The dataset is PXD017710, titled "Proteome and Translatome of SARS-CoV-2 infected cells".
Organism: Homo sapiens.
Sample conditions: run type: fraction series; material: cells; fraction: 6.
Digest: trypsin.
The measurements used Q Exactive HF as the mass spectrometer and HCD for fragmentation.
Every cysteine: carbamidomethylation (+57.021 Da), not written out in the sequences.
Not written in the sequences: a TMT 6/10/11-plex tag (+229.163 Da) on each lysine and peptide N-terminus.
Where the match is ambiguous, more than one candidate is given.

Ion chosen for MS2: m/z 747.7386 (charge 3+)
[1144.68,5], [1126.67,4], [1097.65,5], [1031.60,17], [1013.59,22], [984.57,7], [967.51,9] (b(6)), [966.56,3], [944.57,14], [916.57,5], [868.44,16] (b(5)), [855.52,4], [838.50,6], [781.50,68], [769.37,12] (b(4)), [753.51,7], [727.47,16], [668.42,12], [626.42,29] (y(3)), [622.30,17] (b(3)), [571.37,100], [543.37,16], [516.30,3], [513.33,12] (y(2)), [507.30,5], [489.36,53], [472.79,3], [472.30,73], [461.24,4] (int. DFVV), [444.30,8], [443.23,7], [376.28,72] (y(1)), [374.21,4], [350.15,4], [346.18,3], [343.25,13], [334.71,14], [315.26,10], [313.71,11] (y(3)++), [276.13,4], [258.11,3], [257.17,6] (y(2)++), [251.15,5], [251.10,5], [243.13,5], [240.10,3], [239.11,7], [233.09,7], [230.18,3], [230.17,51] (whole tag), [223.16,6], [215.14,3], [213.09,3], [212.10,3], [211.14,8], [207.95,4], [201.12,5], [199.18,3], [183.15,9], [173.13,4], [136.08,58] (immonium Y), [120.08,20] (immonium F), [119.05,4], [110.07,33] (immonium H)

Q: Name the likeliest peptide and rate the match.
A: YNDFVVFQEMLLHK - 0.90

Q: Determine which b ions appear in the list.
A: b3, b4, b5 and b6.

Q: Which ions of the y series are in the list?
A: y1, y2 and y3.